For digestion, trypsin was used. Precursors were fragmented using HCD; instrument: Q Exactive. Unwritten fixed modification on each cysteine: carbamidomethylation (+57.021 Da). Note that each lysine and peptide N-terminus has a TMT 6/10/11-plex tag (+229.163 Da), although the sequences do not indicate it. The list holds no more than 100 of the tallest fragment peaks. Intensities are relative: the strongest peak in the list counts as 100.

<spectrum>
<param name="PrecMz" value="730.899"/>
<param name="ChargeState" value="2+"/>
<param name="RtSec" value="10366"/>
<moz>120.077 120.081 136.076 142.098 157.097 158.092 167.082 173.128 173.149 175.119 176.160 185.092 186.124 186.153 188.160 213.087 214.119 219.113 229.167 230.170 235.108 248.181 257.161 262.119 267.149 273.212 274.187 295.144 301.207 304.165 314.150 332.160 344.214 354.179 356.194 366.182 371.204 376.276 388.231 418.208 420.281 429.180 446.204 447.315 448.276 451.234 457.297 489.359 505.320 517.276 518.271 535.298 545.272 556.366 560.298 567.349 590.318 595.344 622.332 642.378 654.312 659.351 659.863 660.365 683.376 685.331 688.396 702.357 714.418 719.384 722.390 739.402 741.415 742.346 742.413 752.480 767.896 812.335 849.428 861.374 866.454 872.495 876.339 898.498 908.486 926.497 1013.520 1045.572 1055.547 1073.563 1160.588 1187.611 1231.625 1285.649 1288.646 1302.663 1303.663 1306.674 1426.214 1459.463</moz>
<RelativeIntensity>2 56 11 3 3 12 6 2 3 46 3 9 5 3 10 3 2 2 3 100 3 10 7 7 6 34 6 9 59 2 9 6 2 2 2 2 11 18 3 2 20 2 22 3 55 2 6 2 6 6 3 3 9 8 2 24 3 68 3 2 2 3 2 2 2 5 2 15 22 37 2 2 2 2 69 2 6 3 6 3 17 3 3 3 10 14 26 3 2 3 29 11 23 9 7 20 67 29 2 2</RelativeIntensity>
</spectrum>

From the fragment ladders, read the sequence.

Precursor m/z 730.899 at 2+ works out to 1459.783 Da neutral mass.

Reading from the C-terminal end, the y series starts at water plus a proton (19.018):
y1 175.119: +156.101 = R
y2 274.187: +99.068 = V
y3 388.231: +114.044 = N
y4 535.298: +147.067 = F
y5 622.332: +87.034 = S
y6 719.384: +97.052 = P
y7 866.454: +147.070 = F
y8 1013.520: +147.066 = F
y9 1160.588: +147.068 = F
Interval from the last y ion to the full peptide (MH+): 300.20 = A with the terminal +229.16

With a proton (1.007) as the starting point, the b ladder from the N-terminus reads:
b1 301.207: +300.200 = A with the terminal +229.16
b2 448.276: +147.069 = F
b3 595.344: +147.068 = F
b4 742.413: +147.069 = F
b6 926.497: +184.084 = perhaps P + S (order unknown)
b7 1073.563: +147.066 = F
b8 1187.611: +114.048 = N
MH+ minus water minus the last b ion: 255.17 = perhaps R + V (order unknown)

Spectrum assigned to AFFFPSFNVR (calc. 1459.782 Da).

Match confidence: 0.99
Explained peaks: 120.081 (immonium F), 157.097 (internal PS-CO), 158.092 (y1-NH3), 167.082 (internal PS-H2O), 175.119 (y1), 185.092 (internal PS), 186.124 (internal NV-CO), 214.119 (internal NV), 230.170 (whole tag), 235.108 (internal SF), 257.161 (y2-NH3), 262.119 (internal FN), 267.149 (internal FF-CO), 273.212 (a1), 274.187 (y2), 295.144 (internal FF), 301.207 (b1), 314.150 (internal FPS-H2O), 332.160 (internal FPS), 371.204 (y3-NH3), 388.231 (y3), 420.281 (a2), 446.204 (internal PSFN), 448.276 (b2), 518.271 (y4-NH3), 535.298 (y4), 545.272 (internal PSFNV), 567.349 (a3), 595.344 (b3), 622.332 (y5), 702.357 (y6-NH3), 714.418 (a4), 719.384 (y6), 722.390 (p-NH3++), 742.413 (b4), 849.428 (y7-NH3), 866.454 (y7), 898.498 (a6), 908.486 (b6-H2O), 926.497 (b6), 1013.520 (y8), 1045.572 (a7), 1055.547 (b7-H2O), 1073.563 (b7), 1160.588 (y9), 1187.611 (b8)